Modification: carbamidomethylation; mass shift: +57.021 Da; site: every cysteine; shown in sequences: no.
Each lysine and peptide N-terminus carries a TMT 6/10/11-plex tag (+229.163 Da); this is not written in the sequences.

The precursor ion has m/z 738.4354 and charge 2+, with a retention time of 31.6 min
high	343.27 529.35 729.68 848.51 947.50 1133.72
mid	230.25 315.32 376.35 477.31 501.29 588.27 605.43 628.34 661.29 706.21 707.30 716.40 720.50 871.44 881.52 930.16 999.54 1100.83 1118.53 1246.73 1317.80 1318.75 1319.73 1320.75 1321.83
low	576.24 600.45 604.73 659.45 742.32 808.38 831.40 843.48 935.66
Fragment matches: y1 376.35, y2 477.31, y3 605.43, y5 848.51, y6 947.50, y7 1133.72, b1 343.27, b2 529.35, b3 628.34, b4 742.32, b5 871.44, b6 999.54, y3-NH3 588.27, y4-H2O 716.40, y5-NH3 831.40, a1 315.32, a2 501.29, a3 600.45, a5 843.48, p-H2O++ 729.68
Candidate sequences:
  IWVNEQTK (confidence 99%)
Modifications: only the fixed ones
Formula: C62[13C]8H112N14[15N]2O18
Calculated monoisotopic mass: 1474.8550 Da
Precursor mass error: +0.9 ppm
Matched intensity: 72%
Backbone bonds with an ion: 7 of 7
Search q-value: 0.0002
Protein's organism: Mus musculus
Neutral mass: 1474.856 Da

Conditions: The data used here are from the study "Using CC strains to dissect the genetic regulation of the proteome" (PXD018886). The specimen is from Mus musculus. Liver proteomes from male and female mice of 58 Collaborative Cross inbred strains were profiled to study genetic and sex regulation of protein abundance and map protein QTLs. Samples were multiplexed in twelve TMT11plex sets with a pooled reference channel, each fractionated before LC-MS/MS. Proteins were cut into peptides with trypsin. Mass spectrometer Orbitrap Fusion Lumos, fragmentation CID. Low-resolution MS/MS; allow 0.5 m/z on fragment masses.